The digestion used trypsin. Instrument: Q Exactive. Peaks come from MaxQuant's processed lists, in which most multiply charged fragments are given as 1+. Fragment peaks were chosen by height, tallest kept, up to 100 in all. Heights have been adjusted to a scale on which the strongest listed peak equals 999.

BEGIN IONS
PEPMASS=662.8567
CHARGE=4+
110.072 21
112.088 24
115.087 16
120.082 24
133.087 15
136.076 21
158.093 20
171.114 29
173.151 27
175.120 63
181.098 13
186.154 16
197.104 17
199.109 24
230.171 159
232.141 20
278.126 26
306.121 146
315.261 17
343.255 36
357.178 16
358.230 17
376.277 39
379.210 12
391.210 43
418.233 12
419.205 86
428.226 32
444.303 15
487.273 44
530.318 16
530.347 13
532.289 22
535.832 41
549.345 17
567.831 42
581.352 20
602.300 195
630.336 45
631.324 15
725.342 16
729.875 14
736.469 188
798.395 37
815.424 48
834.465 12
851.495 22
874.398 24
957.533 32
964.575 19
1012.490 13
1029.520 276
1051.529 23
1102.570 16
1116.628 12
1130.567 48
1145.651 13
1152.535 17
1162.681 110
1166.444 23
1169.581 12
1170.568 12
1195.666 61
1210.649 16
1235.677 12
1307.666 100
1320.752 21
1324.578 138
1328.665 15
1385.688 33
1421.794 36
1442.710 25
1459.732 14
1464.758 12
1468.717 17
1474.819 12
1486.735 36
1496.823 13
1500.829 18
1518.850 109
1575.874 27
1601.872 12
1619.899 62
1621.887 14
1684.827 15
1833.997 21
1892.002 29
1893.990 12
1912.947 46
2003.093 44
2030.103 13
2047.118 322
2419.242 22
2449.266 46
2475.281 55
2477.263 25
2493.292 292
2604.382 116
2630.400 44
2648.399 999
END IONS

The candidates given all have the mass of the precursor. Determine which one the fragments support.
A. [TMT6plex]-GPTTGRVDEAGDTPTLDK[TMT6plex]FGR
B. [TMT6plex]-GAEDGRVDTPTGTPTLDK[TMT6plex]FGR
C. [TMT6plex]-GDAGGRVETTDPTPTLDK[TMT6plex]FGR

B ([TMT6plex]-GAEDGRVDTPTGTPTLDK[TMT6plex]FGR).

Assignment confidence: 99%
What each peak is: 112.088 is Imm-R-NH3; 120.082 is Imm-F; 158.093 is y1-NH3; 175.120 is y1; 230.171 is intact tag; 232.141 is y2; 357.178 is TPTG internal; 358.230 is b2; 379.210 is y3; 428.226 is DGRV internal; 487.273 is b3; 602.300 is b4; 736.469 is y4; 798.395 is b6-NH3; 815.424 is b6; 834.465 is y5-NH3; 851.495 is y5; 964.575 is y6; 1012.490 is b8-NH3; 1029.520 is b8; 1102.570 is a9; 1130.567 is b9; 1145.651 is y8-NH3; 1162.681 is y8; 1320.752 is y10; 1328.665 is b11; 1385.688 is b12; 1421.794 is y11; 1468.717 is b13-H2O; 1486.735 is b13; 1500.829 is y12-H2O; 1518.850 is y12; 1619.899 is y13; 1684.827 is b15; 1833.997 is y15; 1912.947 is b17; 2030.103 is y17-NH3; 2047.118 is y17; 2648.399 is p